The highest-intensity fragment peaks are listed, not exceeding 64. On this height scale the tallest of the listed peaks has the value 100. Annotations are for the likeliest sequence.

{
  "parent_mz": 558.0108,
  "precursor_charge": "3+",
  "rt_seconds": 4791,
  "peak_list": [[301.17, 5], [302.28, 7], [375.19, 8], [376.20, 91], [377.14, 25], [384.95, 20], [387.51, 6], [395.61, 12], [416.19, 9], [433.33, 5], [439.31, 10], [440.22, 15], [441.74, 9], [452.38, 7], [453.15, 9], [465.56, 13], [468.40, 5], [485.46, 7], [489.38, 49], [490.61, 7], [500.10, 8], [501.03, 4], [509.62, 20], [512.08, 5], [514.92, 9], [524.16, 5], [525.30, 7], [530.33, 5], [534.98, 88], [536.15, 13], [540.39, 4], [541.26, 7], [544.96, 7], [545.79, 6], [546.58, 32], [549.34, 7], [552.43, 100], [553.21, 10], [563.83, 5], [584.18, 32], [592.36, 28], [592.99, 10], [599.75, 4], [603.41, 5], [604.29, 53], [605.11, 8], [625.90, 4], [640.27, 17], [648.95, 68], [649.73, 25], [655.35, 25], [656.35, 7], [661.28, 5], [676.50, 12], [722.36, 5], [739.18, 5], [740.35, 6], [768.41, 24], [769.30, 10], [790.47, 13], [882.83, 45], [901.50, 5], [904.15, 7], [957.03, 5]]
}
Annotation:
mz,ion
376.20,y1 +K(+229.16)
489.38,y2 +I
604.29,y3 +D
790.47,y4 +W
453.15,y5(2+) +N
509.62,y6(2+) +L
544.96,y7(2+) +A
301.17,b1 +(+229.16)-A
485.46,b3 +LA
584.18,b4 +V
655.35,b5 +A
768.41,b6 +L
384.95,b6(2+)
441.74,b7(2+) +N
534.98,b8(2+) +W
592.36,b9(2+) +D
648.95,b10(2+) +I
377.14,y1 isotope
605.11,y3 isotope
656.35,b5 isotope
769.30,b6 isotope
Proposed sequence: (+229.16)-ALAVALNWDIK(+229.16)
Confidence in the match: 99%
Other possibilities: none found
Molecular formula: C73[13C]8H132N16[15N]2O19 | Theoretical neutral mass: 1671.0125 Da | Explained intensity: 55% | Taxon: Homo sapiens | Precursor neutral mass: 1671.011 Da | Order taken from the database: L2-A3

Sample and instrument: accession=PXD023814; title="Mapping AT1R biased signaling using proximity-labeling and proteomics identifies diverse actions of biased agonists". The sample derives from Homo sapiens. Conditions of this sample: material: cells (streptavidin-enriched proximity-labeled proteins); genotype: doxycycline-inducible AT1R-APEX overexpression; extract: biotin-streptavidin enrichment; method: TMT multiplexed labeling, Orbitrap. Digestion protease: trypsin. Tandem mass spectra were obtained by CID. Fragment masses are of low resolution, good to about 0.5 m/z.